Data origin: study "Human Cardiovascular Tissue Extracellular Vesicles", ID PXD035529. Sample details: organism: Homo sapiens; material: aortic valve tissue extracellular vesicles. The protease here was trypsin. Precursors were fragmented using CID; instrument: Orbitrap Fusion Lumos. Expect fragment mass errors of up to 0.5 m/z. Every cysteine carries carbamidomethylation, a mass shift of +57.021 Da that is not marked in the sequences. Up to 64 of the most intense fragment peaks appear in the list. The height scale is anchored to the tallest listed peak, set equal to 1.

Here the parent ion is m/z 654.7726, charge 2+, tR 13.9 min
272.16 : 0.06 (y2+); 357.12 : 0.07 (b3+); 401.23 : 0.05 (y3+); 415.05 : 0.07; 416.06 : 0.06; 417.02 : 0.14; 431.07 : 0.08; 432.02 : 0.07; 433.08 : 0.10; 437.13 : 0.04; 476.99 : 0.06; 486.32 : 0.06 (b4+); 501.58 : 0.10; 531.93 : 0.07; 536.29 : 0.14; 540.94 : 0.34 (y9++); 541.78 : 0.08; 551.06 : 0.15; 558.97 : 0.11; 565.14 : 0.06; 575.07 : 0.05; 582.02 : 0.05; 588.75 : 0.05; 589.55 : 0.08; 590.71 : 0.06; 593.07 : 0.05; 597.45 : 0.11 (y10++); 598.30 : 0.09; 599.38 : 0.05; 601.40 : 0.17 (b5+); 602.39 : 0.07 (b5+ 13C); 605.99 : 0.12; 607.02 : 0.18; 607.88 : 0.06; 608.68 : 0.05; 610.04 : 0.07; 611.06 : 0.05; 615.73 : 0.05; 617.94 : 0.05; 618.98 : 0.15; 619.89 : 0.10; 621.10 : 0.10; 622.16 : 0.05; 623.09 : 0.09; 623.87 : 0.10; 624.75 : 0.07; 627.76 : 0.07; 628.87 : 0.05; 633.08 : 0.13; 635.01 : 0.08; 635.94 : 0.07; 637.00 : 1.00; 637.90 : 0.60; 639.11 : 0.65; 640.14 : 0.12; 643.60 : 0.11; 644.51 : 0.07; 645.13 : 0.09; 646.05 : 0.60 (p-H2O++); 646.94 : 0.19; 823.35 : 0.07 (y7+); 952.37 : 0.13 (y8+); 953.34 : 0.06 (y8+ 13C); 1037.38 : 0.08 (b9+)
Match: DIQEDSGM[Dioxidation]EPR
Chance of being right: 85%
Other possibilities: none of these (15%)
Mods: dioxidation on M8; Molecular formula: C50H81N15O24S; Monoisotopic mass: 1307.5300 Da; Share of listed intensity explained: 23%; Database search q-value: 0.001; Protein's organism: Homo sapiens; Neutral mass: 1307.531 Da; Order not shown by the fragments: S6-M8, P10-R11